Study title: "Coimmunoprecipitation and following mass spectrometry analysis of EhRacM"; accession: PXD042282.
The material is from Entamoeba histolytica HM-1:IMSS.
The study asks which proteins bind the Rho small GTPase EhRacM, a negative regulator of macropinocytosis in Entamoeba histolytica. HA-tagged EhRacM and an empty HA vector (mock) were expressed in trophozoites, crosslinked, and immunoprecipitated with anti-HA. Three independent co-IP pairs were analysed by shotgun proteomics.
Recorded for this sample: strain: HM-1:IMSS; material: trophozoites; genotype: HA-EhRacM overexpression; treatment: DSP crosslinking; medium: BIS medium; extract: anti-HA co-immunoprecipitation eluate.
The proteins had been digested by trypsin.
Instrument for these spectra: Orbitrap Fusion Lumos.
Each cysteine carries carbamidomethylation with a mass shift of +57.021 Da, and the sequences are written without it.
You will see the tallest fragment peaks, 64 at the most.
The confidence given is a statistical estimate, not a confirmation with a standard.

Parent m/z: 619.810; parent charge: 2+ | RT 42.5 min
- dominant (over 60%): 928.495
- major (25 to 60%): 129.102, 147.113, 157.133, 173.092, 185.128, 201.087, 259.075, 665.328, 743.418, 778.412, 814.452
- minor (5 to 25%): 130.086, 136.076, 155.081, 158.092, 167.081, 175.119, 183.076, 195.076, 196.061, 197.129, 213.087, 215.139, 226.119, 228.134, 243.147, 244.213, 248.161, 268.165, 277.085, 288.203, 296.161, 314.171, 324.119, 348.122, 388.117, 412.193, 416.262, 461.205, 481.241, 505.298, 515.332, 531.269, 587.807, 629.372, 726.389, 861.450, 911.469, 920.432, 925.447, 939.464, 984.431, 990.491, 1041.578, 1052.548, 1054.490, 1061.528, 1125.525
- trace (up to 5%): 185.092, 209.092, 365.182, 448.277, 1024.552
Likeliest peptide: IAEM(ox)ICGSITK [near certain]
Modifications: oxidation on M4 | Elemental formula: C51H91N13O18S2 | Matched intensity: 35% | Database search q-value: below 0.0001 | Protein: Sulfotransferase (EHI_092490, C4LV11) | Observed mass: 1237.605 Da
Assignments: 147.113 [y1], 248.161 [y2], 448.277 [y4], 505.298 [y5], 665.328 [y6], 778.412 [y7], 925.447 [y8], 1054.490 [y9], 1125.525 [y10], 185.128 [b2], 314.171 [b3], 461.205 [b4], 129.102 [y1-H2O], 130.086 [y1-NH3], 861.450 [y8-CH4SO], 990.491 [y9-CH4SO], 1061.528 [y10-CH4SO], 296.161 [b3-H2O], 157.133 [a2], 587.807 [parent-CH4SO²⁺], 348.122 [int. AEM(ox)]